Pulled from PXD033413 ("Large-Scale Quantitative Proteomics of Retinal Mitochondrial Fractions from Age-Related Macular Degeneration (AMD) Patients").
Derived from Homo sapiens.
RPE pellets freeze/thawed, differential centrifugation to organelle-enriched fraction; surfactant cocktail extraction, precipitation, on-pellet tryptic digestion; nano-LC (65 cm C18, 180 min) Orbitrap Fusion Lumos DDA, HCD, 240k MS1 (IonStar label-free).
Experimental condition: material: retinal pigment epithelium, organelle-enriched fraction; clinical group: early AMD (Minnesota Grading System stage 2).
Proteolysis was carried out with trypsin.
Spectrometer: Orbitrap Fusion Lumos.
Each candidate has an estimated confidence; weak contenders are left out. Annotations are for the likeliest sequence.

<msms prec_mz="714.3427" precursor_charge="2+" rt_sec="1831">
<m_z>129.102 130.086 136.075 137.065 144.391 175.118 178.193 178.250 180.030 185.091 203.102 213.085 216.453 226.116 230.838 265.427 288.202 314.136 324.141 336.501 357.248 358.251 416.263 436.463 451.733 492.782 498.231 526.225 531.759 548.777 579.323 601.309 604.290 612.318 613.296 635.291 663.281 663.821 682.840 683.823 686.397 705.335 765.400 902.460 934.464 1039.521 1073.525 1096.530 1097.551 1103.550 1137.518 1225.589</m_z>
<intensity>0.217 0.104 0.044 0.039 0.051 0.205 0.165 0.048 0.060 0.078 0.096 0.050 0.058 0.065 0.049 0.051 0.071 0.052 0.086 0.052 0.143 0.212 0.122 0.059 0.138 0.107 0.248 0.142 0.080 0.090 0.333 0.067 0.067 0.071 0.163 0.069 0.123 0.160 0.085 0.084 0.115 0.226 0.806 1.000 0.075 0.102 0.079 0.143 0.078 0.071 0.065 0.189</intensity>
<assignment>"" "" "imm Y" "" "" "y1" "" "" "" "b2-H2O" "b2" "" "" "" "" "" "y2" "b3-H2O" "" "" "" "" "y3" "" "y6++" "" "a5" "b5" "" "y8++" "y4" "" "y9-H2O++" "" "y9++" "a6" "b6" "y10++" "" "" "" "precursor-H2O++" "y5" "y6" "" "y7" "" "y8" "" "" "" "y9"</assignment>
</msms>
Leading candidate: TTEGHHWYQLR
Match probability: 99%
PTMs: none; Calculated mass: 1426.6742 Da; Mass error: -2.3 ppm; Cleavages seen: 10 of 10; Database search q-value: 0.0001; Protein match: Sterol 26-hydroxylase, mitochondrial (CYP27A1, Q02318); Location: 148-158; Measured neutral mass: 1426.671 Da; Specificity: one end was not made by the enzyme; Order taken from the database: none